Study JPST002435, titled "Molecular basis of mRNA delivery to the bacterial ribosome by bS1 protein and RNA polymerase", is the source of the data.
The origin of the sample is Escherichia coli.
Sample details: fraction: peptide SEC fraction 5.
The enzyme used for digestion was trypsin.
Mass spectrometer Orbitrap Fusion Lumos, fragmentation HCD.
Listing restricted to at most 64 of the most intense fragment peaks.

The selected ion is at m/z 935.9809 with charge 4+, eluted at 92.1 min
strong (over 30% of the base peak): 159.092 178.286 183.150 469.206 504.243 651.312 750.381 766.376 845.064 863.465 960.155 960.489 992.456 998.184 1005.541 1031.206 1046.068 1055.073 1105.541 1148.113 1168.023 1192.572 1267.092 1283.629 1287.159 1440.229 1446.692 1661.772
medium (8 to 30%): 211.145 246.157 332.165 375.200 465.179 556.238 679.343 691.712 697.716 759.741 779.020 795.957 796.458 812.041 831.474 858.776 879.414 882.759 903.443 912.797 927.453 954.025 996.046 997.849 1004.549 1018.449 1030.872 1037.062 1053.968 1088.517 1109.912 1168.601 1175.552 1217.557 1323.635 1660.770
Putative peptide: VALNKPDVAGLYHLVASGTTTWYDYAALVFEEAR [fairly confident, 90%]
Modified residues: none | Chemical formula: C173H258N42O51 | Mass error: +1.6 ppm | Protein: dTDP-4-dehydrorhamnose reductase (rfbD, P37760) | Neutral mass: 3739.894 Da | Order taken from the database: V1-V15, S17-T19, A33-R34
Fragment assignments: immonium W = 159.092, y2 = 246.157, y3 = 375.200, internal WYD = 465.179, y4 = 504.243, y5 = 651.312, y6 = 750.381, b15++ = 795.957, b15++ isotope = 796.458, b16++ = 831.474, y7 = 863.465, b25+++ = 912.797, b19++ = 954.025, b27+++ = 960.155, b27+++ isotope = 960.489, b20-NH3++ = 996.046, b28+++ = 997.849, b28+++ isotope = 998.184, b20++ = 1004.549, y9 = 1005.541, b29+++ = 1030.872, b29+++ isotope = 1031.206, b21-H2O++ = 1046.068, b21++ = 1055.073, b22++ = 1148.113, y10 = 1168.601, y11 = 1283.629, b24++ = 1287.159, y23-NH3++ = 1323.635, y12 = 1446.692